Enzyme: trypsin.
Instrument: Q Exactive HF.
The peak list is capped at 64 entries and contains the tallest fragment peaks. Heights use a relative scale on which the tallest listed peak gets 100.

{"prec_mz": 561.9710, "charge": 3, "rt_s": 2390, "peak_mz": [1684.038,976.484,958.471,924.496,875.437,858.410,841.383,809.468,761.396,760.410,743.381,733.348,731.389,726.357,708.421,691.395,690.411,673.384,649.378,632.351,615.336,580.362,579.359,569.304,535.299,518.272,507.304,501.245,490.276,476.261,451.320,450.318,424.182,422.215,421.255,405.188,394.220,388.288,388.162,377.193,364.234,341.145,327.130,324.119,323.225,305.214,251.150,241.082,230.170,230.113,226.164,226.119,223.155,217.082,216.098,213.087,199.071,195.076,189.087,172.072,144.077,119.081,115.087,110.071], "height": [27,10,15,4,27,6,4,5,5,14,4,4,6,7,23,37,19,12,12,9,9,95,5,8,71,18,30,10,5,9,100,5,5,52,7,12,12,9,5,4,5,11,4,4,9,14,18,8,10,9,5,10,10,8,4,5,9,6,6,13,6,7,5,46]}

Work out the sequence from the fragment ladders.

Precursor at m/z 561.9710 and 3+, hence neutral mass 1682.891 Da.

y-ion ladder, read starting at the C-terminus, from H2O plus a proton (19.018):
y1 451.320: +432.302 = K(+304.21)
y2 580.362: +129.042 = E
y3 708.421: +128.059 = Q
y4 809.468: +101.047 = T
y5 924.496: +115.028 = D
Intact peptide (MH+) less the final y ion: 759.40 = a stretch of undetermined residues

The b-ion series, read from the N-terminus, with a start of 1.007 (one proton):
b2 172.072: +171.065 = a gap consistent with G + N
b4 422.215: +250.143 = a gap consistent with H + L/I
b5 535.299: +113.084 = L/I
b6 632.351: +97.052 = P
b7 760.410: +128.059 = Q
b8 875.437: +115.027 = D
b9 976.484: +101.047 = T
MH+ - H2O - last b ion: 689.40 = a stretch of undetermined residues

From these steps alone: <171.065><250.143>LPQDTQEK[+304.2071]. I and L are not distinguished.

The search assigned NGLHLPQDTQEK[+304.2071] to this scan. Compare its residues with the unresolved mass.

171.065 Da is NG, whose residues add up to 171.064.
250.143 Da is LH, whose residues add up to 250.143.
The whole peptide comes to 1682.891 Da, against 1682.891 measured.

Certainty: very high
Labelled peaks:
451.320	y(1)
226.164	y(1)++
580.362	y(2)
708.421	y(3)
809.468	y(4)
924.496	y(5)
172.072	b(2)
422.215	b(4)
535.299	b(5)
632.351	b(6)
760.410	b(7)
875.437	b(8)
976.484	b(9)
690.411	y(3)-H2O
691.395	y(3)-NH3
405.188	b(4)-NH3
518.272	b(5)-NH3
743.381	b(7)-NH3
858.410	b(8)-NH3
958.471	b(9)-H2O
144.077	a(2)
394.220	a(4)
507.304	a(5)
189.087	int. DT-CO
199.071	int. DT-H2O
217.082	int. DT
223.155	int. LH-CO
226.119	int. PQ
230.113	int. TQ
251.150	int. LH
341.145	int. PQD
364.234	int. LHL
421.255	int. GLHL
476.261	int. HLPQ
110.071	imm(H)
305.214	whole tag